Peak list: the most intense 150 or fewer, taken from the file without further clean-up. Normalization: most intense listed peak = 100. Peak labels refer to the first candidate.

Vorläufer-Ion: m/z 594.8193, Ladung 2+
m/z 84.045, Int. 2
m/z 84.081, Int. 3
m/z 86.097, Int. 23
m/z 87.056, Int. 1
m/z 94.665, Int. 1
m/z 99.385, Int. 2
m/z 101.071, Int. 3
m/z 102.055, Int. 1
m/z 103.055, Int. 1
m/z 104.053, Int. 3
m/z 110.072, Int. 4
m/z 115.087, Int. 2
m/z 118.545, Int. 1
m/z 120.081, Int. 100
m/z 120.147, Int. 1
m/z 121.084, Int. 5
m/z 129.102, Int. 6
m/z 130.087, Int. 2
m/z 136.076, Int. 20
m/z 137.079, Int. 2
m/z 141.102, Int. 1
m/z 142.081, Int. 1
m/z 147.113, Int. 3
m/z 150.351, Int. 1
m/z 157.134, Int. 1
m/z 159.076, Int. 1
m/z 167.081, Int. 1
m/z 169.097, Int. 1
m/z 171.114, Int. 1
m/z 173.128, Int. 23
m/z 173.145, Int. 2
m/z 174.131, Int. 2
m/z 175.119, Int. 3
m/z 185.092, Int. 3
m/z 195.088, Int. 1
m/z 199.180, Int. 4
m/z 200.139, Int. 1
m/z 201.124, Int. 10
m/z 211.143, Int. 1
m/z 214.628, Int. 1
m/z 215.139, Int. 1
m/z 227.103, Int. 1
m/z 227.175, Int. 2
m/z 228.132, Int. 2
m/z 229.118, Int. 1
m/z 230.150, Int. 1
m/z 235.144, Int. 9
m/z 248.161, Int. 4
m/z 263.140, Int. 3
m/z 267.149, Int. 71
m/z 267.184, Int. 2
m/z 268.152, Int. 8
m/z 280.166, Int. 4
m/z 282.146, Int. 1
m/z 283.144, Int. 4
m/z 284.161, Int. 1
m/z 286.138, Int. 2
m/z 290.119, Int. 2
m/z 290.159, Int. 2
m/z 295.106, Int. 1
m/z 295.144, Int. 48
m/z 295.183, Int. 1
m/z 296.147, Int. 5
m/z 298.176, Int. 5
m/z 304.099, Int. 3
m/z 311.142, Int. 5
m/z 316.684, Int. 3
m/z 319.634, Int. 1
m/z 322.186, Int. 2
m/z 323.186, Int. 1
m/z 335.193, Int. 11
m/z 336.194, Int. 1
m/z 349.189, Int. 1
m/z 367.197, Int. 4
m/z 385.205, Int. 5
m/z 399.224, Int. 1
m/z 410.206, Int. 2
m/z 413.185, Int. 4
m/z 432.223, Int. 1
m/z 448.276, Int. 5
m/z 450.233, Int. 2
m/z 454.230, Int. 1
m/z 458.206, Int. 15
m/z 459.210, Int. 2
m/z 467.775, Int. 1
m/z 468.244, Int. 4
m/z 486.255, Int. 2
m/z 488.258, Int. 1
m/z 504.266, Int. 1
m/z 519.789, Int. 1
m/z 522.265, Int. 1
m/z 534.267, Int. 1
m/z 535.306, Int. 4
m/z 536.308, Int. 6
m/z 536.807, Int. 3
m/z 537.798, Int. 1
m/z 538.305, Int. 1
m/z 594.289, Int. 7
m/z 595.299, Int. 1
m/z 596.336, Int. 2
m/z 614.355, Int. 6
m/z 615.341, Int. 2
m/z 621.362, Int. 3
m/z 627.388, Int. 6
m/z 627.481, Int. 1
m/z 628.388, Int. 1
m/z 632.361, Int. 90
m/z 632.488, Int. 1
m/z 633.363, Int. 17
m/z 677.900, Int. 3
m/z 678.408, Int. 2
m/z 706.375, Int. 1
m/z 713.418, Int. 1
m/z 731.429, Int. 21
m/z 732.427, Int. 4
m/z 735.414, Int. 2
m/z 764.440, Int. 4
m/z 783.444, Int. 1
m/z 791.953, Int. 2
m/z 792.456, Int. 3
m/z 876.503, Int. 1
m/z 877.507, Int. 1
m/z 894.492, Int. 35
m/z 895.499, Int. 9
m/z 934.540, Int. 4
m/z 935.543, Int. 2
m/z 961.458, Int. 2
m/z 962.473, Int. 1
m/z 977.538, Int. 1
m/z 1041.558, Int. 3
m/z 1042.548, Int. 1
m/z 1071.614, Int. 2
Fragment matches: 147.11 -> y(1), 248.16 -> y(2), 335.19 -> y(3), 448.28 -> y(4), 535.31 -> y(5), 632.36 -> y(6), 316.68 -> y(6)^2, 731.43 -> y(7), 894.49 -> y(8), 1041.56 -> y(9), 295.14 -> b(2), 458.21 -> b(3), 129.10 -> y(1)-H2O, 130.09 -> y(1)-NH3, 230.15 -> y(2)-H2O, 614.36 -> y(6)-H2O, 713.42 -> y(7)-H2O, 267.15 -> a(2), 167.08 -> PS-H2O internal, 173.13 -> SL-CO internal, 185.09 -> PS internal, 201.12 -> SL internal, 235.14 -> YV-CO internal, 263.14 -> YV internal, 280.17 -> PSL-H2O internal, 284.16 -> VPS internal, 298.18 -> PSL internal, 385.21 -> PSLS internal, 410.21 -> FYV internal, 486.26 -> PSLST internal, 84.08 -> imm K-NH3, 86.10 -> imm L/I, 120.08 -> imm F, 136.08 -> imm Y, 121.08 -> imm F isotope, 137.08 -> imm Y isotope, 174.13 -> SL-CO internal isotope, 268.15 -> a(2) isotope, 296.15 -> b(2) isotope, 336.19 -> y(3) isotope, 459.21 -> b(3) isotope, 633.36 -> y(6) isotope, 732.43 -> y(7) isotope, 895.50 -> y(8) isotope
Peptide matches:
  FFYVPSLSTK (99%)
Theoretical neutral mass: 1187.6227 Da; Error: +1.2 ppm; Explained intensity: 78%

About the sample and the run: Sample organism: Maribacter sp. MAR_2009_72. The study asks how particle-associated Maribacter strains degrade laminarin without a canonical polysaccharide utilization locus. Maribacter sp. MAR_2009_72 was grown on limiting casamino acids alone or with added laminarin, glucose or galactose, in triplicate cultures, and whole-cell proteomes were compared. Sample details: strain: MAR_2009_72 (DSM 29384); material: cells; medium: HaHa_100V with 0.3 g/L casamino acids; treatment: galactose; dose: 2 g/L; time: harvest at OD600 0.25. The protease here was trypsin. Measured on Q Exactive HF (HCD).